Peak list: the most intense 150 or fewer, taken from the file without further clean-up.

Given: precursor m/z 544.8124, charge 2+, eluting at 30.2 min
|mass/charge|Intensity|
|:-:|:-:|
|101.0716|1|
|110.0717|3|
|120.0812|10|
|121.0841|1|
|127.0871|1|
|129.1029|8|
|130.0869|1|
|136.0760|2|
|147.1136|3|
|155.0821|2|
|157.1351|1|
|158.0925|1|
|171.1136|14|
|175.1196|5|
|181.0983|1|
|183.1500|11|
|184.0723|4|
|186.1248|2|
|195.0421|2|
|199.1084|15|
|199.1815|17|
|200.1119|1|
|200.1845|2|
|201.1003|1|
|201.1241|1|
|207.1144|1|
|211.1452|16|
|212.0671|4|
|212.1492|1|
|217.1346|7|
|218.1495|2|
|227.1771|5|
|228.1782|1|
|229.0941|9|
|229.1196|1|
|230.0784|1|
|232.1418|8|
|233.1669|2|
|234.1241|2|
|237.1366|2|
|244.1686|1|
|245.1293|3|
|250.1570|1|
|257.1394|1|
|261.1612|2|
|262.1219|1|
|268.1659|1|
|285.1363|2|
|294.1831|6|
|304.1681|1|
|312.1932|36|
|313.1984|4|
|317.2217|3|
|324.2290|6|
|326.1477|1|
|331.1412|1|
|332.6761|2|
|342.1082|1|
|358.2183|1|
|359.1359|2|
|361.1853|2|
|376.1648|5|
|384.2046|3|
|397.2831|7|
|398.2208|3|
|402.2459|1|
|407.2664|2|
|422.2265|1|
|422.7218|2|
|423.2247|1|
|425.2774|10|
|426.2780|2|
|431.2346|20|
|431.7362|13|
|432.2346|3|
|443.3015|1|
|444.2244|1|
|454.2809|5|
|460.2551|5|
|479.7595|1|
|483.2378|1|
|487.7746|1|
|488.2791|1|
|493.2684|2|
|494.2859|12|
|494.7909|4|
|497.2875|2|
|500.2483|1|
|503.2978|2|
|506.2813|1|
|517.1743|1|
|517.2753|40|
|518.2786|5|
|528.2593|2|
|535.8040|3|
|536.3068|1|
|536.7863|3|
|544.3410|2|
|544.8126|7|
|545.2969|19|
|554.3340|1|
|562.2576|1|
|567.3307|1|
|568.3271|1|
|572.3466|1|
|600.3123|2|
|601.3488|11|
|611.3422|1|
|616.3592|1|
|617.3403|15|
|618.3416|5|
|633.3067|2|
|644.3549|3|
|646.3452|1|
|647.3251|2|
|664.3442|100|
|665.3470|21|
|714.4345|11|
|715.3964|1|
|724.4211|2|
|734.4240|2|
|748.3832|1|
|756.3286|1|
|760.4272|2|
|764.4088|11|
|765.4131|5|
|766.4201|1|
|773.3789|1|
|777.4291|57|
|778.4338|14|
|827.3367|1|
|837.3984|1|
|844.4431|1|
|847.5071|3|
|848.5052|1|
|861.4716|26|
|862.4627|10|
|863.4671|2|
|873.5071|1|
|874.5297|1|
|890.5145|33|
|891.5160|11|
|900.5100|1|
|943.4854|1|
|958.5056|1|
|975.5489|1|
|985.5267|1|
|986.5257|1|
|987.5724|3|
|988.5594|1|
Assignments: {"175.1196": "y1 +R", "232.1418": "y2 +G", "361.1853": "y3 +E", "460.2551": "y4 +V", "517.2753": "y5 +G", "664.3442": "y6 +F", "332.6761": "y6^2", "777.4291": "y7 +I", "890.5145": "y8 +L", "987.5724": "y9 +P", "494.2859": "y9^2", "199.1084": "b2 +TP", "312.1932": "b3 +L", "425.2774": "b4 +I", "572.3466": "b5 +F", "158.0925": "y1-17", "500.2483": "y5-17", "181.0983": "b2-18", "294.1831": "b3-18", "407.2664": "b4-18", "554.3340": "b5-18", "171.1136": "a2", "397.2831": "a4", "535.8040": "p-18^2", "544.8126": "p^2", "183.1500": "int(PL-28)", "199.1815": "int(LI-28)", "201.1241": "int(VE-28)", "211.1452": "int(PL)", "227.1771": "int(LI)", "229.1196": "int(VE)", "233.1669": "int(IF-28)", "261.1612": "int(IF)", "304.1681": "int(FGV)", "324.2290": "int(PLI)", "120.0812": "imm F", "121.0841": "imm F iso1", "200.1119": "b2 iso1", "200.1845": "int(LI-28) iso1", "212.1492": "int(PL) iso1", "228.1782": "int(LI) iso1", "313.1984": "b3 iso1", "426.2780": "b4 iso1", "494.7909": "y9^2 iso1", "518.2786": "y5 iso1", "536.3068": "p-18^2 iso1", "665.3470": "y6 iso1", "778.4338": "y7 iso1", "891.5160": "y8 iso1"}
Sequences that fit: {"TPLIFGVEGR": 0.99}
Modifications: none
Chemical formula: C50H81N13O14
Matched intensity: 62%
Organism: Nitratidesulfovibrio vulgaris
Measured neutral mass: 1087.610 Da
Order not fixed by the main ion series: none

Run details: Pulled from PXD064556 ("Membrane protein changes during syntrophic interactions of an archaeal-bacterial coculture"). Species listed for the study: Nitratidesulfovibrio vulgaris str. Hildenborough and Methanococcus maripaludis S2. Sample conditions: material: whole cells; medium: CCMA medium, anaerobic, 37 °C; time: stationary phase. enzyme=trypsin. Mass spectrometer: Orbitrap Exploris 480. Fragmentation method: HCD.